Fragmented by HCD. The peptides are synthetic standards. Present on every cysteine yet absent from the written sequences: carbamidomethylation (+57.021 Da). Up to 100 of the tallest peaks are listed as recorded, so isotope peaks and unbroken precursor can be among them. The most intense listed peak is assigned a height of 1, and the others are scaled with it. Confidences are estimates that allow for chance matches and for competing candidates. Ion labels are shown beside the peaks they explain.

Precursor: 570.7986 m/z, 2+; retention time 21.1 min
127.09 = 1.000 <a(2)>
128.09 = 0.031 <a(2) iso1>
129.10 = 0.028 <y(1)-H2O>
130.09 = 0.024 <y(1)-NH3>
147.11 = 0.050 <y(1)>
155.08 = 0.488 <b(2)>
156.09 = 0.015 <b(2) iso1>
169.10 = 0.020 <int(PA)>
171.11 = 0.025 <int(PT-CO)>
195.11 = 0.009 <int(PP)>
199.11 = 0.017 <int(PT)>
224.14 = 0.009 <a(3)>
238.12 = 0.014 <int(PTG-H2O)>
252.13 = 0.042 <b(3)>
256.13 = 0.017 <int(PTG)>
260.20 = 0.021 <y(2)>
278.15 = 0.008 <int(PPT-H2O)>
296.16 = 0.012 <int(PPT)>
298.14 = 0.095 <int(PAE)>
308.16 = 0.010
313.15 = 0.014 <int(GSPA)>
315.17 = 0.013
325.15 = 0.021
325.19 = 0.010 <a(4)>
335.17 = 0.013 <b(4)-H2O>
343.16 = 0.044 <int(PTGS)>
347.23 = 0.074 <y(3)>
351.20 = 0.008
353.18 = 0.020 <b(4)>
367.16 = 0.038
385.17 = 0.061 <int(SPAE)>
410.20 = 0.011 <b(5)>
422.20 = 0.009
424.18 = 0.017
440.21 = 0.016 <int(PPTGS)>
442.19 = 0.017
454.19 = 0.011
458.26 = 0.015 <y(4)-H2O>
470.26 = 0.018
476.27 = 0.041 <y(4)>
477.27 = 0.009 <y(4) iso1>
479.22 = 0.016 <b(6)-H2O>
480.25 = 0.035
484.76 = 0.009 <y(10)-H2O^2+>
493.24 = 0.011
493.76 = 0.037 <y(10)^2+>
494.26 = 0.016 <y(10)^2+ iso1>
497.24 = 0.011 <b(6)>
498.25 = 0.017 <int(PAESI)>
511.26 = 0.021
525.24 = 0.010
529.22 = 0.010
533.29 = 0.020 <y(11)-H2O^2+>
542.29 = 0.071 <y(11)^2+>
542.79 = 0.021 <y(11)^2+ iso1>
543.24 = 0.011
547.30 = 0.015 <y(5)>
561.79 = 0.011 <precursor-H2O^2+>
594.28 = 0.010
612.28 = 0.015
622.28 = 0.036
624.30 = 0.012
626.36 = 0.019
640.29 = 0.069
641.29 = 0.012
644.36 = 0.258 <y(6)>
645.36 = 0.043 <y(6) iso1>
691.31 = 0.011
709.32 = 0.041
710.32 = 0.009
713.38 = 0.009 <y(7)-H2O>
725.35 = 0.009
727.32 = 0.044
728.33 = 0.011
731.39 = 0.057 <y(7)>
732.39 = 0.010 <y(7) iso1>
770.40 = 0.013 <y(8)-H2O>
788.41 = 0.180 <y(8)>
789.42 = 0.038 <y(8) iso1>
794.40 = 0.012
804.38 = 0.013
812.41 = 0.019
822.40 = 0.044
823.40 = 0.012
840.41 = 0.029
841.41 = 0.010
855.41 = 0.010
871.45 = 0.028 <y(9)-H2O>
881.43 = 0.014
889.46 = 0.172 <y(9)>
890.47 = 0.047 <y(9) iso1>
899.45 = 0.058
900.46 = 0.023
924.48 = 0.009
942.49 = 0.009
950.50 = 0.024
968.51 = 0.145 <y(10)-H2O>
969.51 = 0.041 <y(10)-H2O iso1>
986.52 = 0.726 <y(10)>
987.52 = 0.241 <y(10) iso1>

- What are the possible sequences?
  GPPTGSPAESIK
Est. probability: 0.99
Lower-ranked matches: nothing close